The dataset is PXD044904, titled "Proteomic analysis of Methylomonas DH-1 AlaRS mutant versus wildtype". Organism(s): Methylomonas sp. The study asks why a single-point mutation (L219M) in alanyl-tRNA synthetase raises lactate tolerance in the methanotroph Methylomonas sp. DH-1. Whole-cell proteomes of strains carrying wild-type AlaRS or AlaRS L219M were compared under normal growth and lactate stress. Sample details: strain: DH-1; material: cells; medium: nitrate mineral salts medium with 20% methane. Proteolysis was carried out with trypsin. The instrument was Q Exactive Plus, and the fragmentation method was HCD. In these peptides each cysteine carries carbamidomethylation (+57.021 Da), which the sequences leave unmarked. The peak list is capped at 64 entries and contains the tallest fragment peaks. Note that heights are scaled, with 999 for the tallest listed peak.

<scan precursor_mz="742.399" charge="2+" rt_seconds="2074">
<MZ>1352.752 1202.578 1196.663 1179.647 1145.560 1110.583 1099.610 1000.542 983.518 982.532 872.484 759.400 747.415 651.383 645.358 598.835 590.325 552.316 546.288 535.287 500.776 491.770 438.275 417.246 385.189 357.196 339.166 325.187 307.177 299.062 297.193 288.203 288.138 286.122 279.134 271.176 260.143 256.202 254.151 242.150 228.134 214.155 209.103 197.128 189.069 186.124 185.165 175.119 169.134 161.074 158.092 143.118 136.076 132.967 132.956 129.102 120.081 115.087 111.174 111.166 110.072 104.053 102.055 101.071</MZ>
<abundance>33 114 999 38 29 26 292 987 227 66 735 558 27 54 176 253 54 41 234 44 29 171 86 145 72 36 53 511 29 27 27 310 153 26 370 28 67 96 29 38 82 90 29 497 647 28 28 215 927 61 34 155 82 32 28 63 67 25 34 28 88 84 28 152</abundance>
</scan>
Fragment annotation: 175.119 is y_1 | 288.203 is y_2 | 417.246 is y_3 | 546.288 is y_4 | 645.358 is y_5 | 759.400 is y_6 | 872.484 is y_7 | 1000.542 is y_8 | 500.776 is y_8(2+) | 1099.610 is y_9 | 1196.663 is y_10 | 598.835 is y_10(2+) | 1352.752 is y_12 | 189.069 is b_2 | 288.138 is b_3 | 385.189 is b_4 | 158.092 is y_1-17 | 271.176 is y_2-17 | 982.532 is y_8-18 | 983.518 is y_8-17 | 491.770 is y_8-18(2+) | 1179.647 is y_10-17 | 590.325 is y_10-17(2+) | 161.074 is a_2 | 260.143 is a_3 | 357.196 is a_4 | 169.134 is internal VP-28 | 197.128 is internal VP | 214.155 is internal QL-28 | 228.134 is internal VQ | 242.150 is internal QL | 254.151 is internal GVP | 325.187 is internal PVQ | 552.316 is internal PVQLN | 651.383 is internal PVQLNV | 101.071 is immonium Q | 102.055 is immonium E | 104.053 is immonium M
What it could be: {"MGVPVQLNVEEIR": 0.99}
PTMs: none
Calculated mass: 1482.7864 Da
Bonds covered: 12 of 12
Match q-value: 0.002
Observed mass: 1482.783 Da
Specificity: one end was not made by the enzyme
Order taken from the database: none